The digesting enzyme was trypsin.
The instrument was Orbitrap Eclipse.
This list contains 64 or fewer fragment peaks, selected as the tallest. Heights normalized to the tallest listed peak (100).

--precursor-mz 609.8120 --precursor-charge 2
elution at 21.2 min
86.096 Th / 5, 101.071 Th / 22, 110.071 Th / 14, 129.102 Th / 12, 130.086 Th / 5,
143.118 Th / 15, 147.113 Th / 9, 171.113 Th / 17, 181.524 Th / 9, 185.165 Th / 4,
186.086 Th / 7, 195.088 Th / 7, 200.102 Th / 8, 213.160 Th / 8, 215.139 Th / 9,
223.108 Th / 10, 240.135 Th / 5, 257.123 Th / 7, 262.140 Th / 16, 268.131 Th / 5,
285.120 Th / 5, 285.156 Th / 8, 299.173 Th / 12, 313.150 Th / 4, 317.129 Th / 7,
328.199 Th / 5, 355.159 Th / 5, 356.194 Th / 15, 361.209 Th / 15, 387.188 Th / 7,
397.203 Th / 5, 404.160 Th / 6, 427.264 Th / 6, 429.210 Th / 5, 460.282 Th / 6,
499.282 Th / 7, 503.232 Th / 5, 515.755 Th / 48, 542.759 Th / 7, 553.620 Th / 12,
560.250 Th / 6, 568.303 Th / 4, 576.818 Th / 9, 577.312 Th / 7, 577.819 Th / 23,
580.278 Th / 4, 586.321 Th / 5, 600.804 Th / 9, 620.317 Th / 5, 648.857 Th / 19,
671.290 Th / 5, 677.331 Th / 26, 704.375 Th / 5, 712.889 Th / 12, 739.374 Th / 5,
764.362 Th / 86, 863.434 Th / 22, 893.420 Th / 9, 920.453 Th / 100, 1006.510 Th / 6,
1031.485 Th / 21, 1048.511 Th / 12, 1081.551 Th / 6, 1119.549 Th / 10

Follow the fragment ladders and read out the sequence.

For precursor m/z 609.8120 and charge 2+: neutral mass 1217.609 Da.

y series read C-terminus first; origin at water plus a proton (19.018):
y1 147.113: +128.095 = K
y2 262.140: +115.027 = D
y3 361.209: +99.069 = V
y4 460.282: +99.073 = V
y6 677.331: +217.049 = possibly C(+57.02) + G (order not shown)
y7 764.362: +87.031 = S
y8 863.434: +99.072 = V
y9 920.453: +57.019 = G
y10 1048.511: +128.058 = Q
y11 1119.549: +71.038 = A
Subtracting the last y ion from MH+: 99.07 = V

The b ladder begins at 1.007 (a proton) and is read from the N-terminus:
b2 171.113: +170.106 = possibly A + V, or G + L/I (order not shown)
b3 299.173: +128.060 = Q
b4 356.194: +57.021 = G

The steps fix VAQGVS{217.049}VVDK, where a mass stands for residues that they leave open.

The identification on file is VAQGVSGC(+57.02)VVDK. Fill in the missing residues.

217.049: GC(+57.02), 217.052 by calculation
Its calculated mass is 1217.607 Da, and the precursor gives 1217.609.

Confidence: near certain, 99%
Annotation:
| m/z | ion |
|---|---|
| 920.453 | y9 |
| 764.362 | y7 |
| 515.755 | y10-H2O(2+) |
| 677.331 | y6 |
| 101.071 | immonium Q |
| 863.434 | y8 |
| 1031.485 | y10-NH3 |
| 171.113 | b2 |
| 262.140 | y2 |
| 143.118 | a2 |
| 356.194 | b4 |
| 361.209 | y3 |
| 1048.511 | y10 |
| 299.173 | b3 |
| 129.102 | y1-H2O |
| 1119.549 | y11 |
| 600.804 | p-H2O(2+) |
| 147.113 | y1 |
| 285.156 | internal-QGV |
| 200.102 | internal-AQ |
| 186.086 | internal-QG |
| 257.123 | internal-AQG |
| 317.129 | internal-GC(+57.02)V |
| 460.282 | y4 |
| 404.160 | internal-VSGC(+57.02) |
| 130.086 | y1-NH3 |
| 328.199 | a4 |